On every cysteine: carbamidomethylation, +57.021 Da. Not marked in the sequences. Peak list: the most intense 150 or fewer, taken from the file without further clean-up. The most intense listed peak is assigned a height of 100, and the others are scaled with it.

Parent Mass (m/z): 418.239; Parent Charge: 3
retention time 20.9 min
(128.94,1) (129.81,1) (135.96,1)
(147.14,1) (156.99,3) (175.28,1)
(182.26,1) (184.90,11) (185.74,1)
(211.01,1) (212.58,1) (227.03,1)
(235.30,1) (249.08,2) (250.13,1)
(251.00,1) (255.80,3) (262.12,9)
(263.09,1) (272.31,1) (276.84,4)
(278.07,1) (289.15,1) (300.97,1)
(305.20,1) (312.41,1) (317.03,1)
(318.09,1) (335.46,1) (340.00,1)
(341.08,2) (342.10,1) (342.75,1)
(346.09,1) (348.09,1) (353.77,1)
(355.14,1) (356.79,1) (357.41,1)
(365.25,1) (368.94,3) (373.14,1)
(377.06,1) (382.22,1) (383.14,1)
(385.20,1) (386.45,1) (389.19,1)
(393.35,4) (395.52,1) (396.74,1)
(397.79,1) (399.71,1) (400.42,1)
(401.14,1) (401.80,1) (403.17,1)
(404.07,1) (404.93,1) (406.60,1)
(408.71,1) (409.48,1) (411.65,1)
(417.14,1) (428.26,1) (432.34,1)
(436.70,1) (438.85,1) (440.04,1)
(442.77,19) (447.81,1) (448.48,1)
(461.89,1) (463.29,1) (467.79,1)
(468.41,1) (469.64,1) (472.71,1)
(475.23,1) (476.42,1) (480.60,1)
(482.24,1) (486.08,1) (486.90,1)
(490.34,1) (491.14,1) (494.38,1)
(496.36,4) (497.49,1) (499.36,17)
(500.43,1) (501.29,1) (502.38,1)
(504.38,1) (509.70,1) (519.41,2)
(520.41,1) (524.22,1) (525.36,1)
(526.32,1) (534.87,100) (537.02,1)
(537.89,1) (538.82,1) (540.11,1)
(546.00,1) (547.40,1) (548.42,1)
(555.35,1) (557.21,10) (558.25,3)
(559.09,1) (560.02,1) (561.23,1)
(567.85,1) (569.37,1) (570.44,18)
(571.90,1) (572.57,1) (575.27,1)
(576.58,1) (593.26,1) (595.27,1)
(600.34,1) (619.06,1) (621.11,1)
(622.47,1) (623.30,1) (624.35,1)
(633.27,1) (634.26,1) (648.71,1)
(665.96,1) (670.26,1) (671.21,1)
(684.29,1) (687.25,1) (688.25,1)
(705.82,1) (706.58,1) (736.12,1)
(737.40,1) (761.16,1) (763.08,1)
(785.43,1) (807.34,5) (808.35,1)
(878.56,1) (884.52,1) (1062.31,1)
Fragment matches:
262.12  y_2 +SR
393.35  y_7^2
442.77  y_8^2 +V
499.36  y_9^2 +I
534.87  y_10^2 +A
570.44  y_11^2 +A
184.90  b_2 +LA
496.36  b_10^2
341.08  a_4
Matches:
1) LAAIVTHVADSR [secure]
Matched intensity: 66%; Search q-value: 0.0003; Source protein: O-acetylhomoserine/O-acetylserine sulfhydrylase (Amuc_0790, B2UQ89); Protein positions: 369-380; Taxon: Akkermansia muciniphila; Precursor neutral mass: 1251.695 Da; Stretches of unproven order: T6-D10, S11-R12

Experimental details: The specimen is from Akkermansia muciniphila ATCC BAA-835. Sample details: strain: Muc T (ATCC BAA-835); material: cells; genotype: wild type; medium: basal medium with 0.5% purified mucin; time: 15 h. Proteins were digested with trypsin. The fragmentation method was CID, and the measurements were made on LTQ Orbitrap. Fragment tolerance: 0.5 m/z.